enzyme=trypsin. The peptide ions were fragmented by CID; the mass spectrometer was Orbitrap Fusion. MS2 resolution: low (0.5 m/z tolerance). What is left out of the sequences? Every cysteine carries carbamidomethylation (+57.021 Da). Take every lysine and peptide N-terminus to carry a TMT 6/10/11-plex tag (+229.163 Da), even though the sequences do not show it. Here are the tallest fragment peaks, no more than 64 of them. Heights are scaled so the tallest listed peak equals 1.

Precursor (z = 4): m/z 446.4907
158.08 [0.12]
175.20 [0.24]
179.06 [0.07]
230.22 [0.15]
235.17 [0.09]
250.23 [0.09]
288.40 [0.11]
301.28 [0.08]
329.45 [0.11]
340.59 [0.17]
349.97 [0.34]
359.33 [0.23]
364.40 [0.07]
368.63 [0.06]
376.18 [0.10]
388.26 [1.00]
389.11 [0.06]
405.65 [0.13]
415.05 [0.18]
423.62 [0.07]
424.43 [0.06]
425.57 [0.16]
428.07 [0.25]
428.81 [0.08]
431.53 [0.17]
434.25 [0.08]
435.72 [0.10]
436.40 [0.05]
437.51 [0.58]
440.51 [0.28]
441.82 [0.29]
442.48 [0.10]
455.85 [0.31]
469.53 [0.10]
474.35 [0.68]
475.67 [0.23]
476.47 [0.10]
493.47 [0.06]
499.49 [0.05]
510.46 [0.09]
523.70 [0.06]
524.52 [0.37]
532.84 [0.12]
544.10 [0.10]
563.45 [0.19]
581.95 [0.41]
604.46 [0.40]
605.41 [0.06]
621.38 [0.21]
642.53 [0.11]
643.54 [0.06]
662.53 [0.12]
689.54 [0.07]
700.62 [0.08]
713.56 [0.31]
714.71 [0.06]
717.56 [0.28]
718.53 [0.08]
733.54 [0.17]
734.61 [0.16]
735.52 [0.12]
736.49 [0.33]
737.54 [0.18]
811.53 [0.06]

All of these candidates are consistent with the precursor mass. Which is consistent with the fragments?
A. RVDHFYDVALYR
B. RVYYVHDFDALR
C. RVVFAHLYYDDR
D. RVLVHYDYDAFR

B, sequence RVYYVHDFDALR.

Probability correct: 0.98
Matched peaks: 175.20 -> y1, 288.40 -> y2, 349.97 -> b6^3, 359.33 -> y3, 368.63 -> y6^2, 388.26 -> b7^3, 437.51 -> y7^2, 455.85 -> b5^2, 474.35 -> y4, 524.52 -> b6^2, 581.95 -> b7^2, 621.38 -> y5, 736.49 -> y6, 737.54 -> y6 M+1, 811.53 -> b4